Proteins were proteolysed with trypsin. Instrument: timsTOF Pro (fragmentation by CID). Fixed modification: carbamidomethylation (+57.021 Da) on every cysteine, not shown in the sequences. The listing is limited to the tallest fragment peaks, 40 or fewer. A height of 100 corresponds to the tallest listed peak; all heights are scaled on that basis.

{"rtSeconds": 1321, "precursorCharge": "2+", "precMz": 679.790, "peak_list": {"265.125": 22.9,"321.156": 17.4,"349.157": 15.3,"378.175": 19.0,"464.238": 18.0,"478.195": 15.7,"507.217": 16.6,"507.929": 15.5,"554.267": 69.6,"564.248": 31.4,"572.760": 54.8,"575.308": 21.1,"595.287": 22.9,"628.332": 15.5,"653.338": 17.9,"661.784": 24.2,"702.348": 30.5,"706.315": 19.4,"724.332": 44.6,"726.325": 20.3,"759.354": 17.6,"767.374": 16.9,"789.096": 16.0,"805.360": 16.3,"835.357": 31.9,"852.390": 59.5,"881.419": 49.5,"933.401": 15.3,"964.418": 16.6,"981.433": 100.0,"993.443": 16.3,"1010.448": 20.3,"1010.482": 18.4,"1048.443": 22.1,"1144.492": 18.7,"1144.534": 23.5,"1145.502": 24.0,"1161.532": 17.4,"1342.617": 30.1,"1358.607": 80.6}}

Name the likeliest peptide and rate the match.
VDYEQEMETSK
Assignment confidence: confident

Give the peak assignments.
378.175 = b3; 464.238 = y4; 507.217 = b4; 564.248 = y9-NH3++; 572.760 = y9++; 595.287 = y5; 706.315 = y6-H2O; 724.332 = y6; 835.357 = y7-NH3; 852.390 = y7; 964.418 = y8-NH3; 981.433 = y8; 1144.492 = y9; 1145.502 = y9 13C; 1358.607 = precursor

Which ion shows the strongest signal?
The identity of the m/z 981.433 peak is y8: the last 8 residues (EQEMETSK), charge 1+.

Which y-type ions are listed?
y4, y5, y6, y7, y8 and y9.